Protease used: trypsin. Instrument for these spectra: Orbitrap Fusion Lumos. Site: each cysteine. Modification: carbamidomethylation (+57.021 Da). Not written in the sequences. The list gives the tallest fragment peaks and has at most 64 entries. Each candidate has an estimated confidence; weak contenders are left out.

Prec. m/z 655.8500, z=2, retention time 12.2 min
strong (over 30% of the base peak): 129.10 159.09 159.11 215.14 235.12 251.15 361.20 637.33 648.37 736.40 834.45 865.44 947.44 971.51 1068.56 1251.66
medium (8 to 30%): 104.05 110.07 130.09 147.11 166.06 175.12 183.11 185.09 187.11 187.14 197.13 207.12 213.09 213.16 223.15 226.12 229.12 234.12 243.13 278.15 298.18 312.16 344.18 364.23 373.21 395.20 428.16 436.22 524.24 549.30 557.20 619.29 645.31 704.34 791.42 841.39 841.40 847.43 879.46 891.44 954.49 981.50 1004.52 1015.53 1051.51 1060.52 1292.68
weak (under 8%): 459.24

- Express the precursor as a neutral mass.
  1309.685 Da. Working: subtract the proton mass 1.00728 from the m/z, then multiply by 2.

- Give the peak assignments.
  1068.56 = y9, 834.45 = y7, 971.51 = y8, 215.14 = a2, 159.09 = immonium W, 129.10 = y1-H2O, 648.37 = y6, 147.11 = y1, 110.07 = immonium H, 278.15 = y2, 549.30 = y5, 130.09 = y1-NH3, 436.22 = y4, 243.13 = b2, 104.05 = immonium M, 1015.53 = b9-H2O, 954.49 = y8-NH3, 645.31 = b5-H2O, 459.24 = b4-H2O

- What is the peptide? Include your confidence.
  ELPHWVLSAMK
Chance of being right: 99%
Close rivals: none found

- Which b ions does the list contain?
  b2.

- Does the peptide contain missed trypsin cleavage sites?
  Count: 0.